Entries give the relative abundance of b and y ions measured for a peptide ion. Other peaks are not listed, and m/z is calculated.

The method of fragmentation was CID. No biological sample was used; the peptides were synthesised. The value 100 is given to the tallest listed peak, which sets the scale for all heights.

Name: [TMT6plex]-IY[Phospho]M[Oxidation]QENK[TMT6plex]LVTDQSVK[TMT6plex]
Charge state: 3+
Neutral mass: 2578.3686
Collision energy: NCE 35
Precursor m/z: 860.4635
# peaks
343.254 8 b1
345.721 1 y4++
376.276 32 y1
475.344 11 y2
503.293 2 y7++
559.835 4 y8++
562.376 14 y3
586.284 4 b2
690.435 73 y4
731.364 22 b7++
733.319 6 b3
738.464 13 y9++
787.906 44 b8++
795.485 37 y10++
805.462 52 y5
837.441 60 b9++
887.964 2 b10++
906.509 52 y6
924.036 7 y12++
945.478 100 b11++
990.421 11 b5
997.553 4 y13++
1005.578 23 y7
1009.507 14 b12++
1053.023 4 b13++
1102.557 5 b14++
1104.463 3 b6
1118.662 22 y8
END

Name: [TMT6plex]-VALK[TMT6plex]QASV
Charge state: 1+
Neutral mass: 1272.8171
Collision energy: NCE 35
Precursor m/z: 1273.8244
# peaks
400.276 5 b2
513.360 8 b3
761.472 19 y5
870.618 67 b4
874.556 19 y6
945.593 50 y7
998.676 100 b5
1069.713 92 b6
1156.745 66 b7
END

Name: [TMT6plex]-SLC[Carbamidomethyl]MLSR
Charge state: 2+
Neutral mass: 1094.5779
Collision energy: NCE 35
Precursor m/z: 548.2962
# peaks
175.119 33 y1
262.151 5 y2
317.202 20 b1
375.235 6 y3
390.199 2 y6++
430.286 20 b2
506.276 18 y4
590.317 62 b3
666.306 27 y5
721.357 100 b4
779.390 30 y6
834.442 90 b5
921.474 62 b6
END

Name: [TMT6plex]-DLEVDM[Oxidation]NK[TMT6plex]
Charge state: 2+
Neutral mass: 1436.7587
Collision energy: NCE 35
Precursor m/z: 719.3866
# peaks
345.197 23 b1
376.276 7 y1
376.694 1 y4++
458.281 9 b2
490.319 6 y2
587.324 32 b3
637.354 48 y3
752.381 11 y4
801.419 100 b5
851.449 13 y5
948.455 3 b6
980.492 7 y6
1062.497 4 b7
1093.576 12 y7
END

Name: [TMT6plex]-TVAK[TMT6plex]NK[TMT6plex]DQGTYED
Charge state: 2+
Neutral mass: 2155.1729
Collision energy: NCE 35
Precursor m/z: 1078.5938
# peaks
331.218 2 b1
430.286 1 b2
501.323 2 b3
665.445 3 b6++
712.278 4 y6
722.958 100 b7++
786.987 8 b8++
815.498 5 b9++
858.581 9 b4
863.954 4 y11++
866.022 10 b10++
913.488 6 y12++
947.554 18 b11++
972.624 13 b5
1012.075 27 b12++
1184.563 2 y8
1298.606 4 y9
1329.882 3 b6
1444.909 17 b7
1655.864 2 y10
1726.901 4 y11
1825.970 2 y12
END

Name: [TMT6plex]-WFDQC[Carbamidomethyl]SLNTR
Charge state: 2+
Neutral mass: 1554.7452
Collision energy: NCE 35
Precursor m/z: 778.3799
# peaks
390.210 2 y3
416.250 13 b1
503.294 2 y4
563.318 9 b2
590.326 5 y5
678.345 100 b3
750.356 6 y6
806.403 6 b4
878.415 86 y7
966.434 6 b5
993.442 13 y8
1053.466 8 b6
1140.510 23 y9
1166.550 6 b7
1280.593 6 b8
1381.641 4 b9
END

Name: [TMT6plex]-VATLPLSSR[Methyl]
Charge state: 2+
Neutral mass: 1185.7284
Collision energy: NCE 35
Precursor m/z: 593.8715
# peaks
189.135 8 y1
276.167 2 y2
329.239 47 b1
363.199 2 y3
400.276 26 b2
476.283 1 y4
501.323 41 b3
573.336 48 y5
614.407 76 b4
686.420 18 y6
711.460 4 b5
787.467 38 y7
824.544 26 b6
858.504 100 y8
911.576 14 b7
998.608 11 b8
END

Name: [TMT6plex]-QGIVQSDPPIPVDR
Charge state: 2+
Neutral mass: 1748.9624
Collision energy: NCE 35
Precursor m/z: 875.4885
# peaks
358.229 1 b1
486.267 2 y4
528.334 3 b3
627.403 2 b4
755.461 2 b5
793.457 98 y7
842.493 2 b6
957.520 100 b7
1222.643 1 y11
1264.710 2 b10
1392.748 1 y13
1575.858 2 b13
END

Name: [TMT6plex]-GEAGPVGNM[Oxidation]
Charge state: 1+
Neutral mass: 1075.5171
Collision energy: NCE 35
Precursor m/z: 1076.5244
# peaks
337.118 1 y3
416.234 26 b2
436.186 1 y4
487.271 33 b3
533.239 8 y5
544.293 33 b4
590.260 9 y6
641.346 11 b5
661.297 6 y7
740.414 94 b6
790.340 2 y8
797.435 33 b7
911.478 100 b8
END

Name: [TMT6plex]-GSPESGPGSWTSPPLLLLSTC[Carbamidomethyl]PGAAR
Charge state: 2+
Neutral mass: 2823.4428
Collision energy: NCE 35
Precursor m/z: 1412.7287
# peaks
471.276 7 b3
600.319 15 b4
631.298 6 y6
687.351 12 b5
732.346 4 y7
733.413 4 y14++
744.373 12 b6
776.929 2 y15++
819.378 21 y8
827.453 3 y16++
841.425 4 b7
898.447 7 b8
920.493 3 y17++
932.462 23 y9
964.009 2 y18++
985.479 17 b9
992.520 3 y19++
1041.046 4 y20++
1045.546 22 y10
1069.557 5 y21++
1113.073 3 y22++
1158.630 20 y11
1171.558 20 b10
1269.636 3 y25++
1271.714 7 y12
1272.606 28 b11
1359.638 47 b12
1368.767 26 y13
1456.691 3 b13
1465.820 100 y14
1552.852 30 y15
1553.743 21 b14
1653.899 29 y16
1666.827 8 b15
1779.911 12 b16
1839.979 13 y17
1892.996 9 b17
1927.011 5 y18
1984.032 2 y19
END

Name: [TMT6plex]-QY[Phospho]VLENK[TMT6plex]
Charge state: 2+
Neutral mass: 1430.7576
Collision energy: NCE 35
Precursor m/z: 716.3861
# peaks
358.229 39 b1
376.276 100 y1
490.319 97 y2
601.258 59 b2
619.361 54 y3
700.327 81 b3
732.445 43 y4
813.411 36 b4
831.514 33 y5
942.453 59 b5
1056.496 18 b6
1074.543 39 y6
END

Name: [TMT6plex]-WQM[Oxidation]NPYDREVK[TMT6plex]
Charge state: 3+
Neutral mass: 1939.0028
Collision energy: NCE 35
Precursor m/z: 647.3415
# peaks
376.276 16 y1
380.748 100 y4++
416.250 6 b1
438.261 2 y5++
475.344 14 y2
544.308 7 b2
568.319 15 y7++
604.387 14 y3
625.341 22 y8++
668.819 5 b8++
691.344 3 b3
698.858 1 y9++
733.340 7 b9++
760.488 7 y4
762.888 7 y10++
782.874 5 b10++
805.386 10 b4
875.515 1 y5
1065.503 1 b6
1135.631 1 y7
1180.529 16 b7
END